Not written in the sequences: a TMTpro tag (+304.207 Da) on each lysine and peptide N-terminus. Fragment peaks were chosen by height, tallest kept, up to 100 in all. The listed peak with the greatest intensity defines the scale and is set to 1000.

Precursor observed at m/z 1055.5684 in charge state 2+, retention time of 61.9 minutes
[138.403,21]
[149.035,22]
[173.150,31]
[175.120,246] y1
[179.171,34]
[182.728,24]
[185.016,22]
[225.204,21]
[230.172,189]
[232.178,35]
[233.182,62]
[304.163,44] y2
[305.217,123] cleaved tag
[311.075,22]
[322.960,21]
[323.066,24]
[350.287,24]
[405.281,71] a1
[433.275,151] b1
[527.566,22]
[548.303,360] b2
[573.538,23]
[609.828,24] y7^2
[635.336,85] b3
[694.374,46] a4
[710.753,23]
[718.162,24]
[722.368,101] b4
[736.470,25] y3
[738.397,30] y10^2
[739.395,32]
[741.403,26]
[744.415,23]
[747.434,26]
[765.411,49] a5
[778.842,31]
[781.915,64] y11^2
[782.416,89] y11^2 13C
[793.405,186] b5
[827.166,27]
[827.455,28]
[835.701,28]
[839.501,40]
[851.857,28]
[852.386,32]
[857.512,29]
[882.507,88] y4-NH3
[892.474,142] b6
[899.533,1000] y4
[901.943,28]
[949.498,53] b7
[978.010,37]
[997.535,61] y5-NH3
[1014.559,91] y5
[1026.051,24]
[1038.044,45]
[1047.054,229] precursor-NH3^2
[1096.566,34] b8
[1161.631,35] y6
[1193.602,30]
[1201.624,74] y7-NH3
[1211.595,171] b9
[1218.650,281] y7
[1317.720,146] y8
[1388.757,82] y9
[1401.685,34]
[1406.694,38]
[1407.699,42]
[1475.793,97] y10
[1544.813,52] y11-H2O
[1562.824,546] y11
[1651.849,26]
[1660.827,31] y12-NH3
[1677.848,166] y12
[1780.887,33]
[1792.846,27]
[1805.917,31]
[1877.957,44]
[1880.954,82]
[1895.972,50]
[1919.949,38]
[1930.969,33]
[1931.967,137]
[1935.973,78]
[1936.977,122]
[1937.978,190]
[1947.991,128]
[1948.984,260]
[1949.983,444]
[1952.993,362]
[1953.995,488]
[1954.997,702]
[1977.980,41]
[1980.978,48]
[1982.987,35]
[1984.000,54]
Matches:
- QDSSAVGFDYKER, 99%
Modifications: only the fixed ones; Molecular formula: C80[13C]14H146N20[15N]4O30; Precursor error: +11.1 ppm; Intensity explained: 52%; Cleavages seen: 12 of 12; Source protein: Src substrate cortactin (Cttn, Q60598); Position in protein: 280-292; Order not fixed by the main ion series: none

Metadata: Source species: Mus musculus. The study examines how protein solubility in mouse cerebellum changes with age, profiling soluble and insoluble (insolubilome) tissue fractions. Samples were pooled in one 18-plex TMT set, and each run is one basic pH reverse phase fraction of that pooled mix. Conditions of this sample: run type: fraction series; material: cerebellum; fraction: 64. The digesting enzyme was trypsin. Data were collected with HCD fragmentation on Orbitrap Exploris 480.